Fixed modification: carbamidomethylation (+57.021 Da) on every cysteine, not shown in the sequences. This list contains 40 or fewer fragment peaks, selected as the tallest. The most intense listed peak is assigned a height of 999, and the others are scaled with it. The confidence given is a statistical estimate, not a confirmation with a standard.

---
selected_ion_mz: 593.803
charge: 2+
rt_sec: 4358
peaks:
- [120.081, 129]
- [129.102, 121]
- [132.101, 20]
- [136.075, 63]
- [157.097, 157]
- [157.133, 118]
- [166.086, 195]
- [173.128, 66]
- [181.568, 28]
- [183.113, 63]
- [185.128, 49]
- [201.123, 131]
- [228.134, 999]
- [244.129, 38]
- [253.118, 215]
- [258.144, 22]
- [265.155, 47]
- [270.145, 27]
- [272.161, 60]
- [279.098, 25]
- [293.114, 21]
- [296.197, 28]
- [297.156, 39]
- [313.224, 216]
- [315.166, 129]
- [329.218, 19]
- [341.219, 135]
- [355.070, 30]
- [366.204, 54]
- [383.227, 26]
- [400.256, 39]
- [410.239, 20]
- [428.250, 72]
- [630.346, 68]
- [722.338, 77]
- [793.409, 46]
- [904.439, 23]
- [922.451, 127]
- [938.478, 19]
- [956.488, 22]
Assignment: SLKSVDYEVF
Match confidence: 0.99
Also possible: -
Chemical formula: C55H83N11O18
Cleavages seen: 6 of 9
Protein: Acylphosphatase-2 (ACYP2, P14621)
Precursor neutral mass: 1185.591 Da
Specificity: one end was not made by the enzyme
Residues the ladder does not order: S1-L2, S4-D6
Interpreted peaks: 120.081 is Imm-F | 136.075 is Imm-Y | 166.086 is y1 | 173.128 is a2 | 183.113 is b2-18 | 201.123 is b2 | 265.155 is y2 | 329.218 is b3 | 630.346 is b6 | 793.409 is b7 | 904.439 is b8-18 | 922.451 is b8

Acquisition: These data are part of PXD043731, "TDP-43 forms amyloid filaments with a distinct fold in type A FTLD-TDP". Source organism: Homo sapiens. Proteins were cut into peptides with chymotrypsin. Spectra were recorded on Orbitrap Eclipse using HCD fragmentation.